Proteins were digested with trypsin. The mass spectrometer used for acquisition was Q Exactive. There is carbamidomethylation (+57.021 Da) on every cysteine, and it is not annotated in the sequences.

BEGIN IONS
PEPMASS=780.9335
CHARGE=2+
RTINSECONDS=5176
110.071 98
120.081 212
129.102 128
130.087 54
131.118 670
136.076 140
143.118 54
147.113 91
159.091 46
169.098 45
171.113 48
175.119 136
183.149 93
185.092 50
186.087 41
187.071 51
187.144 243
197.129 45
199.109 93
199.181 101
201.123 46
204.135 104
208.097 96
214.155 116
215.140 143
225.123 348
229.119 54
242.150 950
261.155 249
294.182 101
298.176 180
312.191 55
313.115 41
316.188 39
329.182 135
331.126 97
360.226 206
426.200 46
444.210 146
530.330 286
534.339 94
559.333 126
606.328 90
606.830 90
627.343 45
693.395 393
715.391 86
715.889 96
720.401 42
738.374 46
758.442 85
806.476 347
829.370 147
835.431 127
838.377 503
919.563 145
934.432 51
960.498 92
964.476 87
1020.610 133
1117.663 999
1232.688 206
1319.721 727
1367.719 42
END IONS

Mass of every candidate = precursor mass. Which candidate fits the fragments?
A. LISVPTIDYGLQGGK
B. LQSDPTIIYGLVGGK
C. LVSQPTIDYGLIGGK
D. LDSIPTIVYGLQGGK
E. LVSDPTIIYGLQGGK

B: LQSDPTIIYGLVGGK. Count the b and y ions that match: 3 for A, 16 for B, 3 for C, 5 for D and 3 for E.

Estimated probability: 0.99
Peaks accounted for: y1-18 = 129.102, y1-17 = 130.087, imm(Y) = 136.076, int GL-28 = 143.118, y1 = 147.113, int GL = 171.113, int TI-28 = 187.144, int TI-18 = 197.129, int PT = 199.109, y2 = 204.135, a2 = 214.155, int TI = 215.140, b2-17 = 225.123, b2 = 242.150, y3 = 261.155, int PTI-18 = 294.182, int PTI = 312.191, int QSD-18 = 313.115, b3 = 329.182, int QSD = 331.126, y4 = 360.226, b4-18 = 426.200, b4 = 444.210, y6 = 530.330, y11(2+) = 559.333, y7 = 693.395, y14-18(2+) = 715.391, y14-18(2+) iso1 = 715.889, b7-17 = 738.374, y8 = 806.476, y9 = 919.563, y10 = 1020.610, y11 = 1117.663, y12 = 1232.688, y13 = 1319.721